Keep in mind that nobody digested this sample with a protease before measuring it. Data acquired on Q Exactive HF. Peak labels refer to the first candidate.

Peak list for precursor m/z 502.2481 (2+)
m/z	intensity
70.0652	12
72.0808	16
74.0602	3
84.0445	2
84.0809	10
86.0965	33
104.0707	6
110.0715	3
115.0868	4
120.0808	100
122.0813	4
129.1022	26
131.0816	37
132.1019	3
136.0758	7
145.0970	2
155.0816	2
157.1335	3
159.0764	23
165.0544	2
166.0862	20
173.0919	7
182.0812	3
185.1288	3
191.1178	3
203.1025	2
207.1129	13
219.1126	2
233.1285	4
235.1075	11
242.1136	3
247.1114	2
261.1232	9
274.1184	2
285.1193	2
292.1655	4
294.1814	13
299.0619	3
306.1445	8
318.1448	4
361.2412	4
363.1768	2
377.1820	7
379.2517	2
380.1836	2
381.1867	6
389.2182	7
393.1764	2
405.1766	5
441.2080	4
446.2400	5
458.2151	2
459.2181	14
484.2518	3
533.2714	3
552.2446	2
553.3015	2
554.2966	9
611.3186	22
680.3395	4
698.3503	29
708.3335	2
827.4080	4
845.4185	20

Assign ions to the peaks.
m/z 166.0862: y1
m/z 294.1814: y2
m/z 554.2966: y4
m/z 611.3186: y5
m/z 698.3503: y6
m/z 845.4185: y7
m/z 159.0764: b2
m/z 306.1445: b3
m/z 393.1764: b4
m/z 680.3395: y6-18
m/z 827.4080: y7-18
m/z 131.0816: a2
m/z 155.0816: int GP
m/z 191.1178: int AF-28
m/z 207.1129: int FS-28
m/z 219.1126: int AF
m/z 233.1285: int PY-28
m/z 235.1075: int FS
m/z 242.1136: int SGP
m/z 261.1232: int PY
m/z 292.1655: int YK
m/z 318.1448: int GPY
m/z 389.2182: int PYK
m/z 405.1766: int SGPY
m/z 446.2400: int GPYK
m/z 70.0652: imm. P
m/z 84.0809: imm. K-17
m/z 120.0808: imm. F
m/z 136.0758: imm. Y

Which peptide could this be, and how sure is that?
SAFSGPYKF
Certainty: 99%

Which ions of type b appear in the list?
b2, b3 and b4.